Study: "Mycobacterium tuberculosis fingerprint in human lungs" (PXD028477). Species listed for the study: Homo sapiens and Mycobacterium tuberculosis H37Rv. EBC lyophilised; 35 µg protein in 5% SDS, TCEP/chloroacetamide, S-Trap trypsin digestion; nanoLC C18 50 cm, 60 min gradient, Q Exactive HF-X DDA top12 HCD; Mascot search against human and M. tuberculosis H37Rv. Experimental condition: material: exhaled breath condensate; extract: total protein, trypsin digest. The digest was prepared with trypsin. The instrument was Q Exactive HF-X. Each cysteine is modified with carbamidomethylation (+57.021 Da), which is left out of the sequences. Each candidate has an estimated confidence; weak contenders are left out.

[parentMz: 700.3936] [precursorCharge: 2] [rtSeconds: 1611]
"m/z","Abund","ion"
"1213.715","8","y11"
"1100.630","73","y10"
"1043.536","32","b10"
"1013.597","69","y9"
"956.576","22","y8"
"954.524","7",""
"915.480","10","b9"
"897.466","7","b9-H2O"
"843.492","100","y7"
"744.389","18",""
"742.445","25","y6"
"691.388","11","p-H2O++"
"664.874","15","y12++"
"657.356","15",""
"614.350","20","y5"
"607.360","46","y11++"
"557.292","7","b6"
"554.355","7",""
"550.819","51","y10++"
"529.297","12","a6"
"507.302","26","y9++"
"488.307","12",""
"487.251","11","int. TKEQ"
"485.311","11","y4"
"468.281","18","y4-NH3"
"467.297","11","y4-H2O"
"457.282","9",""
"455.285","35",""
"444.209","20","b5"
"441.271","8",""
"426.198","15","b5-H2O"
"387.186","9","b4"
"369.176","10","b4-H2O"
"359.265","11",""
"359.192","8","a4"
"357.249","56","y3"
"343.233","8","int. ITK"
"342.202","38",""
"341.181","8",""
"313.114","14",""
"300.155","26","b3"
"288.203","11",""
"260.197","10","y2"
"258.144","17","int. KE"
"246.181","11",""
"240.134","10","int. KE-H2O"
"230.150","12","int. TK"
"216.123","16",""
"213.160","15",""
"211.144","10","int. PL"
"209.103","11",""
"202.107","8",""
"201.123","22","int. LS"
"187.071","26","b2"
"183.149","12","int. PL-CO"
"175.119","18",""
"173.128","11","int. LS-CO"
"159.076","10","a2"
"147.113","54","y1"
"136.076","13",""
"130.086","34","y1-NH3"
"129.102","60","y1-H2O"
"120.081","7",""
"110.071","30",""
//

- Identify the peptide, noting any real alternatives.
  ADLSGITKEQPLK
Match confidence: almost certain, 99%
Could also be: none found

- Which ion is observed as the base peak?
  m/z 843.492 is assigned as y7, that is, the last 7 residues (TKEQPLK), charge 1+.

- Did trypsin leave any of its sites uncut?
  1, after K8.